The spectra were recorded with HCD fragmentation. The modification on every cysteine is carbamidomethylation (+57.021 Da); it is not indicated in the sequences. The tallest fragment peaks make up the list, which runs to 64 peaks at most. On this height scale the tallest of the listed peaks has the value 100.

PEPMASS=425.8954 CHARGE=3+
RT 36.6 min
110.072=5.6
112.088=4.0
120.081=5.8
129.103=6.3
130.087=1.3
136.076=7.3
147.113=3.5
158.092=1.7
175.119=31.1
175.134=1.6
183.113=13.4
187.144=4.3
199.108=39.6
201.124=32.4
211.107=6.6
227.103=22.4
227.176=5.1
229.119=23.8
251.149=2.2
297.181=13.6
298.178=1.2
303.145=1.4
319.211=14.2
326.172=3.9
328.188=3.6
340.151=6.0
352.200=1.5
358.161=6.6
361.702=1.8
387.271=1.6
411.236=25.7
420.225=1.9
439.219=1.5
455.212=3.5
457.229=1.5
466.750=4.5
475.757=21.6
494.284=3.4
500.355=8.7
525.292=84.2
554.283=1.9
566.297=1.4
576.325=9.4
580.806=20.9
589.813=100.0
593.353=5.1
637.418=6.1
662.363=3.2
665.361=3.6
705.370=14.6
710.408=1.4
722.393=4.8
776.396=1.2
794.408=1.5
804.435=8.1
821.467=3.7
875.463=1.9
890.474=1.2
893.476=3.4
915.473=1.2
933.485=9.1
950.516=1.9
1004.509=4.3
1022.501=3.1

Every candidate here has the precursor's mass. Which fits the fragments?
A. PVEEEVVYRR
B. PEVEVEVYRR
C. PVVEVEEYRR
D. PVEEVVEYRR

Choice B, PEVEVEVYRR. How many b and y ions match? 11 for A, 16 for B, 3 for C and 12 for D.

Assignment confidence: 0.99
Interpreted peaks: y(9)^2 589.813 | y(8)^2 525.292 | a(2) 199.108 | int. EV-CO 201.124 | y(1) 175.119 | y(6)^2 411.236 | int. EV 229.119 | b(2) 227.103 | y(7)^2 475.757 | y(9)-H2O^2 580.806 | y(5)-NH3 705.370 | y(4)^2 297.181 | y(4)-NH3 576.325 | y(7)-NH3 933.485 | y(6)-NH3 804.435 | Y immonium 136.076 | int. EV-H2O 211.107 | int. EVE 358.161 | int. EVE-H2O 340.151 | y(4) 593.353 | y(5) 722.393 | y(7)-H2O^2 466.750 | R-NH3 immonium 112.088 | b(3) 326.172 | y(6) 821.467 | int. VEV 328.188 | b(4) 455.212 | y(3) 494.284 | b(5) 554.283 | y(7) 950.516 | y(5)^2 361.702 | y(1)-NH3 158.092 | int. EVEV 457.229 | a(3) 298.178